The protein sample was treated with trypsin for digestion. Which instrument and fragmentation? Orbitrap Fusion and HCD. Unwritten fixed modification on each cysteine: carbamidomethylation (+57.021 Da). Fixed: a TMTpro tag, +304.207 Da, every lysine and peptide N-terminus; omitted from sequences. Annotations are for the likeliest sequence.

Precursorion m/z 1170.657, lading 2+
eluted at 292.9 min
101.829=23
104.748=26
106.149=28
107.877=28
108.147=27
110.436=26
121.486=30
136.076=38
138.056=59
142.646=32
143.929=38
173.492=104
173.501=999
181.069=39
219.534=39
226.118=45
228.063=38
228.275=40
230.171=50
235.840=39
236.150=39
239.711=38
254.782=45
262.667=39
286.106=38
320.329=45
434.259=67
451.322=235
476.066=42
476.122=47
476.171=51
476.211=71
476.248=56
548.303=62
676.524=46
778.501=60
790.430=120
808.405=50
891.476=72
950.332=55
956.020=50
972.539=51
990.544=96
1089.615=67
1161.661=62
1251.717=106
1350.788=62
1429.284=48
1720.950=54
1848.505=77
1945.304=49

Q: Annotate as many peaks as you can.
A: y1 +K at 451.322, y4 +DLV at 778.501, y9 at 1251.717, y10 +V at 1350.788, b1 +E at 434.259, b2 +N at 548.303, b4 +IE at 790.430, b5 +T at 891.476, b6 +V at 990.544, b7 +V at 1089.615, b6-H2O at 972.539, precursor-H2O++ at 1161.661

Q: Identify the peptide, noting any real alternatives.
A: ENIETVVTGSLDDLVK, probability 99%

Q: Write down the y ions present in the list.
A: y1, y4, y9 and y10.

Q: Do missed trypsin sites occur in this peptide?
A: Missed sites: 0.

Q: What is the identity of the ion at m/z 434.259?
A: m/z 434.259: b1, the first residue (E), charge 1+.

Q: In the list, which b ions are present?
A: b1, b2, b4, b5, b6 and b7.